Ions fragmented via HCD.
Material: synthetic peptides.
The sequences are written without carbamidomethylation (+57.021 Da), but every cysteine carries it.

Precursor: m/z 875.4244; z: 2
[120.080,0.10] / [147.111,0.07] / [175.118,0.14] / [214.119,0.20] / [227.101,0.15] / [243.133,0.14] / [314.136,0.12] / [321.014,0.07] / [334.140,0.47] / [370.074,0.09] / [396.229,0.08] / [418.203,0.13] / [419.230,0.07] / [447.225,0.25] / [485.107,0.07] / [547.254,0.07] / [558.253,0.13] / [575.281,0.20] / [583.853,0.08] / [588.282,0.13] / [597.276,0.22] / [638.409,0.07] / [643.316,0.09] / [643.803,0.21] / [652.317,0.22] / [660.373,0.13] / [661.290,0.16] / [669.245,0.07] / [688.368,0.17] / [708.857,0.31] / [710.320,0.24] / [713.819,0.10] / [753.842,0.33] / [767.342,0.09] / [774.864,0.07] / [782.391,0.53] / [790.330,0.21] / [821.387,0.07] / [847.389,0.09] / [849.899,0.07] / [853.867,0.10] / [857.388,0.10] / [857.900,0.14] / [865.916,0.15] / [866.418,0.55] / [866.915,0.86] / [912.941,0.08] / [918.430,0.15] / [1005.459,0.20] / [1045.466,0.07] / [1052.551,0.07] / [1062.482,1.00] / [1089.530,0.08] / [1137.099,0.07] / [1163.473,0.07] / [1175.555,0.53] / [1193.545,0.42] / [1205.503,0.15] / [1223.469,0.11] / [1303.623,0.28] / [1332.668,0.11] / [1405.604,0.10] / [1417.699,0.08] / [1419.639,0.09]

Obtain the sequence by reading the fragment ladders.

Precursor: m/z 875.4244; charge: 2+; neutral mass: 1748.834 Da.

Start at 19.018 (water plus a proton) and follow the y series from the C-terminus:
y1 175.118: +156.100 = R
y3 418.203: +243.085 = a gap that could be D + Q, or E + N, or G + W
y4 547.254: +129.051 = E
y5 661.290: +114.036 = N
y6 790.330: +129.040 = E
y7 918.430: +128.100 = K
y8 1005.459: +87.029 = S
y9 1062.482: +57.023 = G
y10 1175.555: +113.073 = L/I
y11 1303.623: +128.068 = Q
Between the last y ion and the whole peptide (MH+): 446.22 = an unassigned stretch

b-ion ladder, read starting at the N-terminus, from a single proton (1.007):
b? 334.140: +333.133 = a gap that could be F + W, or M(+15.99) + W
b? 447.225: +113.085 = L/I
b? 575.281: +128.056 = Q
b? 688.368: +113.087 = L/I

Result: [333.133]LQLGSKENE[243.085]R, incomplete where a mass is shown. I and L are not distinguished.

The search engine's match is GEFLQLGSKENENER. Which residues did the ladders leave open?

- GEF: calculated 333.132, observed 333.133
- NE: calculated 243.086, observed 243.085
The peptide's calculated mass is 1748.833 Da.

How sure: 0.99
Peak annotations:
1062.48	y9
866.92	parent-NH3(2+)
866.42	parent-H2O(2+)
1175.56	y10
782.39	y13(2+)
334.14	b3
708.86	y12(2+)
1303.62	y11
447.23	b4
652.32	y11(2+)
643.80	y11-NH3(2+)
790.33	y6
575.28	b5
1005.46	y8
688.37	b6
661.29	y5
918.43	y7
175.12	y1
660.37	a6
588.28	y10(2+)
558.25	b5-NH3
418.20	y3
120.08	F immonium
643.32	y11-H2O(2+)
1045.47	y9-NH3
419.23	a4
547.25	y4